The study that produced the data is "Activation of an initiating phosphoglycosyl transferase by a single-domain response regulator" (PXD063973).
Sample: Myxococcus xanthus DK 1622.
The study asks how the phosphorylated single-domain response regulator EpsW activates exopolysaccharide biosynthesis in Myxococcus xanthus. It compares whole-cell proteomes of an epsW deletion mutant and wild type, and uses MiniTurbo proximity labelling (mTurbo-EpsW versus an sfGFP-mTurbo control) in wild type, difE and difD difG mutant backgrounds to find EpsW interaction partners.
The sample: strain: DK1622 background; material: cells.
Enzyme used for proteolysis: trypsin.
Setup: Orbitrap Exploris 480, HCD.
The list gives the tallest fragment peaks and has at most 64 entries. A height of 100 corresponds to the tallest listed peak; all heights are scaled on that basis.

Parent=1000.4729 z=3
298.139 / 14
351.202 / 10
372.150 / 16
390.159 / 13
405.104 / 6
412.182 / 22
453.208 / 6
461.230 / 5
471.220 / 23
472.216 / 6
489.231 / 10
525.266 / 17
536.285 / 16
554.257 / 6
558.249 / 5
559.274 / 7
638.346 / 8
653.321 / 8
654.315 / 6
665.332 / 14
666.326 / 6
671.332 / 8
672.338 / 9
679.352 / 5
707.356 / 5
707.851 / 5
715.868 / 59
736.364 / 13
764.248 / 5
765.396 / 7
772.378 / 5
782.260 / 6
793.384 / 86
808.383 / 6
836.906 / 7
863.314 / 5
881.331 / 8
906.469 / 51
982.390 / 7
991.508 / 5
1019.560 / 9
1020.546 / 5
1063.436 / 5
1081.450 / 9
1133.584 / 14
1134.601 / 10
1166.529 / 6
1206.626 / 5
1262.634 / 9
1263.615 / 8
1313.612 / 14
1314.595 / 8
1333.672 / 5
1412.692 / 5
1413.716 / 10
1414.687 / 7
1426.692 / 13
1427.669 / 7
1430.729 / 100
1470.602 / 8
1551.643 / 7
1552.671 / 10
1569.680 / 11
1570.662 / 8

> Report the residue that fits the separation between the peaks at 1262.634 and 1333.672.
The step is 71.038; alanine (A) has residue mass 71.037 and matches it.

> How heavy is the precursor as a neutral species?
Applying (m/z − 1.00728) × 3 yields 2998.397 Da.

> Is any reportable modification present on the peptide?
Yes. To report: carbamidomethylation on C12.

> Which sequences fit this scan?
{"SSNTVSLTFEDC[+57.0215]EVPAENLLGAEGQGFK": "99%"}

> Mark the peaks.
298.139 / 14 [int. PAE]
351.202 / 10 [y3]
372.150 / 16 [b4-H2O]
390.159 / 13 [b4]
405.104 / 6 [unknown]
412.182 / 22 [int. PAEN]
453.208 / 6 [unknown]
461.230 / 5 [unknown]
471.220 / 23 [b5-H2O]
472.216 / 6 [unknown]
489.231 / 10 [b5]
525.266 / 17 [int. PAENL]
536.285 / 16 [y5]
554.257 / 6 [unknown]
558.249 / 5 [b6-H2O]
559.274 / 7 [unknown]
638.346 / 8 [unknown]
653.321 / 8 [unknown]
654.315 / 6 [unknown]
665.332 / 14 [y6]
666.326 / 6 [unknown]
671.332 / 8 [b7-H2O]
672.338 / 9 [unknown]
679.352 / 5 [unknown]
707.356 / 5 [y14-NH3++]
707.851 / 5 [y14-NH3++ isotope]
715.868 / 59 [y14++]
736.364 / 13 [y7]
764.248 / 5 [unknown]
765.396 / 7 [y15++]
772.378 / 5 [b8-H2O]
782.260 / 6 [unknown]
793.384 / 86 [y8]
808.383 / 6 [unknown]
836.906 / 7 [unknown]
863.314 / 5 [unknown]
881.331 / 8 [unknown]
906.469 / 51 [y9]
982.390 / 7 [unknown]
991.508 / 5 [unknown]
1019.560 / 9 [y10]
1020.546 / 5 [unknown]
1063.436 / 5 [unknown]
1081.450 / 9 [unknown]
1133.584 / 14 [y11]
1134.601 / 10 [unknown]
1166.529 / 6 [unknown]
1206.626 / 5 [unknown]
1262.634 / 9 [y12]
1263.615 / 8 [unknown]
1313.612 / 14 [unknown]
1314.595 / 8 [unknown]
1333.672 / 5 [y13]
1412.692 / 5 [y14-H2O]
1413.716 / 10 [y14-NH3]
1414.687 / 7 [unknown]
1426.692 / 13 [unknown]
1427.669 / 7 [unknown]
1430.729 / 100 [y14]
1470.602 / 8 [b13]
1551.643 / 7 [b14-H2O]
1552.671 / 10 [b14-NH3]
1569.680 / 11 [b14]
1570.662 / 8 [unknown]

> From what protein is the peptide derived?
Cyclohex-1-ene-1-carbonyl-CoA dehydrogenase (acdA, Q1D5U6), residues 205 to 232.